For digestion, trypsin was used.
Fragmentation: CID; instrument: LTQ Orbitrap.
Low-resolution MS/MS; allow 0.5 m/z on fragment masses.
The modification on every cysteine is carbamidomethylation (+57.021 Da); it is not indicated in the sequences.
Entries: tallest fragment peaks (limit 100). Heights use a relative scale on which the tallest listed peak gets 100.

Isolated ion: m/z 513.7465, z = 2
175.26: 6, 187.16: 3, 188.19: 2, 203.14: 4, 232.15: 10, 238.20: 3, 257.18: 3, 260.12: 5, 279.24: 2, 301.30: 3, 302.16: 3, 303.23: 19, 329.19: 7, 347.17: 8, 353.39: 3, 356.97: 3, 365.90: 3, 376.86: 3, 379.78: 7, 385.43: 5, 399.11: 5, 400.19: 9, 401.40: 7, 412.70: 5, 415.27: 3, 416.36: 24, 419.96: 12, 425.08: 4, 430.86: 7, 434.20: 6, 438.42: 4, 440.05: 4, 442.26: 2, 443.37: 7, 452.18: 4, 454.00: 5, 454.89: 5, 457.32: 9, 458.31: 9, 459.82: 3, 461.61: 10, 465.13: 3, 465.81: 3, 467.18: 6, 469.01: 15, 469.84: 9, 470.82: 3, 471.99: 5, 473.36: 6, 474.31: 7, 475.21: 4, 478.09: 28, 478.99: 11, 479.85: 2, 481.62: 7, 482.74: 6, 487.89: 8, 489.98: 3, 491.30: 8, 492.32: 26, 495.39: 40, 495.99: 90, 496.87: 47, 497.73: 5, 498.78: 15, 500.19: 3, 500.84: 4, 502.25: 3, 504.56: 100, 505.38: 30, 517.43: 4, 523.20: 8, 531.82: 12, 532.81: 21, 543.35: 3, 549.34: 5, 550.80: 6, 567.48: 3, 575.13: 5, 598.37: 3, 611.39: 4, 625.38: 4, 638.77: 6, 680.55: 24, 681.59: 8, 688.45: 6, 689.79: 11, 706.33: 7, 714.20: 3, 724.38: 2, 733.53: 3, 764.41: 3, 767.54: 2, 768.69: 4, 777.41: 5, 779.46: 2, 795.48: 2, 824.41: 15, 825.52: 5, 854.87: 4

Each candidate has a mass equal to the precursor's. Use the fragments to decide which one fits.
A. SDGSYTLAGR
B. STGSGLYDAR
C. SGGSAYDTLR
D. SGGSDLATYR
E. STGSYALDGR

A
b and y ions matched: 16 for A, 3 for B, 5 for C, 5 for D and 10 for E.

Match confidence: almost certain
Peak assignments:
  203.14 b2
  232.15 y2 or a3
  260.12 b3
  303.23 y3
  329.19 b4-H2O
  347.17 b4
  416.36 y4
  492.32 b5-H2O
  504.56 p-H2O++
  517.43 y5
  611.39 b6
  680.55 y6
  681.59 y6 M+1
  706.33 b7-H2O
  724.38 b7
  777.41 b8-H2O
  795.48 b8
  824.41 y8
  825.52 y8 M+1